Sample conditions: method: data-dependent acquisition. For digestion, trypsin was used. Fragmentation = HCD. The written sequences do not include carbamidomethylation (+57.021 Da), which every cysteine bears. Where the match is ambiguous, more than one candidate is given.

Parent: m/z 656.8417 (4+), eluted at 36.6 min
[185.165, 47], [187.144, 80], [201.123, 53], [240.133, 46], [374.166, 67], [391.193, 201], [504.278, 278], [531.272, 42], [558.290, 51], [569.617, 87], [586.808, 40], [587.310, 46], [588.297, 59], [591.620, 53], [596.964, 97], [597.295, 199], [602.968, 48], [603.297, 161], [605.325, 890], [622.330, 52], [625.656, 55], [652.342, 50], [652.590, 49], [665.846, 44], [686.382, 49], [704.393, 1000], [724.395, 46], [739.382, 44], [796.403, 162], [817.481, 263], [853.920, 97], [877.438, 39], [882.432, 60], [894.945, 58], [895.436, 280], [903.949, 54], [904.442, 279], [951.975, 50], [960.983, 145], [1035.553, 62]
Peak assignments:
- 391.193: y3
- 504.278: y4
- 605.325: y5
- 704.393: y6
- 817.481: y7
- 558.290: b5
- 1035.553: b10
- 586.808: b11^2+
- 622.330: b12^2+
- 665.846: b13^2+
- 739.382: b14^2+
- 796.403: b15^2+
- 531.272: b15^3+
- 853.920: b16^2+
- 569.617: b16^3+
- 904.442: b17^2+
- 603.297: b17^3+
- 960.983: b18^2+
- 374.166: y3-NH3
- 587.310: y5-H2O
- 588.297: y5-NH3
- 686.382: y6-H2O
- 240.133: b2-NH3
- 597.295: b6-H2O
- 895.436: b17-H2O^2+
- 951.975: b18-H2O^2+
- 652.342: parent-H2O^4+
- 652.590: parent-NH3^4+
- 201.123: internal VT
Ranking:
1) KQVSDGVAHIHASFNN[Deamidated]TIVTITDR | medium
2) KQVSDGVAHIHASFN[Deamidated]NTIVTITDR | very low
Same sequence; the site is what is uncertain.
Observed mass: 2623.338 Da